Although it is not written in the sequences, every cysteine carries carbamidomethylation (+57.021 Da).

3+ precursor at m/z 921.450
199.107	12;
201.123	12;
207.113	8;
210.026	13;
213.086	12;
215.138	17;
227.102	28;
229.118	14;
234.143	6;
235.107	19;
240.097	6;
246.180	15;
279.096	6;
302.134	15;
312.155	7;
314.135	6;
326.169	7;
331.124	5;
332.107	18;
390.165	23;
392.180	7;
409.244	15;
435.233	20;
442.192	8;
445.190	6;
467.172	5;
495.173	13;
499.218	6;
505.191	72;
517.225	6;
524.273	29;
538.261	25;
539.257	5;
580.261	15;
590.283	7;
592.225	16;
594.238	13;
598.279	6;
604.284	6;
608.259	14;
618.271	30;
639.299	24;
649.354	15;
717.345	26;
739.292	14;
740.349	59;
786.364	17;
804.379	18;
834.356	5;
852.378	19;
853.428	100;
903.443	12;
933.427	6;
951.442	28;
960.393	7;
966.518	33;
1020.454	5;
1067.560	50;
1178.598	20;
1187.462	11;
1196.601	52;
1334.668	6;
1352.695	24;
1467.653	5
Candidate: FSPEYDIVSVDSAGVETIITDDYVK
Reliability: 99%
Other possibilities: nothing close
Modifications: none
Molecular formula: C124H188N26O45
Monoisotopic mass: 2761.3222 Da
Backbone bonds with an ion: 15 of 24
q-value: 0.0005
From protein: Uncharacterized protein (DPMN_108715, A0A9D4K9F4)
Location: 851-875
Protein's organism: Dreissena polymorpha
What each peak is: 246.180 [y2], 409.244 [y3], 524.273 [y4], 639.299 [y5], 740.349 [y6], 853.428 [y7], 966.518 [y8], 1067.560 [y9], 1196.601 [y10], 1352.695 [y12], 235.107 [b2], 739.292 [b6], 852.378 [b7], 951.442 [b8], 1467.653 [b14], 1178.598 [y10-H2O], 590.283 [y10-NH3++], 1334.668 [y12-H2O], 834.356 [b7-H2O], 933.427 [b8-H2O], 1020.454 [b9-H2O], 207.113 [a2], 199.107 [PE-CO internal], 201.123 [DI-CO internal], 215.138 [TI internal], 227.102 [PE internal], 229.118 [DI internal], 279.096 [YD internal], 302.134 [SVD internal], 314.135 [SPE internal], 331.124 [DSAG internal], 332.107 [TDD internal], 390.165 [PEY internal], 392.180 [YDI internal], 445.190 [ITDD internal], 495.173 [TDDY internal], 505.191 [PEYD internal], 717.345 [PEYDIV internal]

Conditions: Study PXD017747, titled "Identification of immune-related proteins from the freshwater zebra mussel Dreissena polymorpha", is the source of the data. Organism of origin: Dreissena polymorpha. Peptides were produced with trypsin as the protease. Data were collected on Q Exactive HF.